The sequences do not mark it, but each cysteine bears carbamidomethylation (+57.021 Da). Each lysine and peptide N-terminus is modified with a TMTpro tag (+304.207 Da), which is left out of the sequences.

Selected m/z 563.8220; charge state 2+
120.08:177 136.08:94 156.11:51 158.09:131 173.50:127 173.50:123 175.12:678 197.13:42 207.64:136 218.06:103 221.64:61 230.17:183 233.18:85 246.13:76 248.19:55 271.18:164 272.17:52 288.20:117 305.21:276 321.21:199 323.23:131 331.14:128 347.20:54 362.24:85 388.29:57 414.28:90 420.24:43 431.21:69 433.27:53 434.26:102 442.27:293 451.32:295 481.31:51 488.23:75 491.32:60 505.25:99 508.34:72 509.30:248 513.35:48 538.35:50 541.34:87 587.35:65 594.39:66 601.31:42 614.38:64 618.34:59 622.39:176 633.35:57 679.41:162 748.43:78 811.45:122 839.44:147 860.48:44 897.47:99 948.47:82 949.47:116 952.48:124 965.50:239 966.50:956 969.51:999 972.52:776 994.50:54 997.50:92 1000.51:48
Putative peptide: GFLGCIR (secure, 99%)
Modifications: only the fixed ones | Formula: C44[13C]7H84N12[15N]2O12S | Calculated monoisotopic mass: 1125.6289 Da | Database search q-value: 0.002 | Neutral mass: 1125.629 Da | Residues the ladder does not order: none
Marked peaks:
- F immonium, 120.08
- y1-NH3+, 158.09
- y1+, 175.12
- y2-NH3+, 271.18
- y2+, 288.20
- intact tag, 305.21
- int LGC, 331.14
- b1+, 362.24
- y3-NH3+, 431.21
- a2+, 481.31
- y4-NH3+, 488.23
- y4+, 505.25
- b2+, 509.30
- a3+, 594.39
- y5-NH3+, 601.31
- y5+, 618.34
- b3+, 622.39
- b4+, 679.41
- a5+, 811.45
- b5+, 839.44

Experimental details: Organism(s): Rattus norvegicus. The sample: material: whole brain. Digestion was done with trypsin. The instrument in this experiment was Orbitrap Fusion; ions were fragmented by HCD.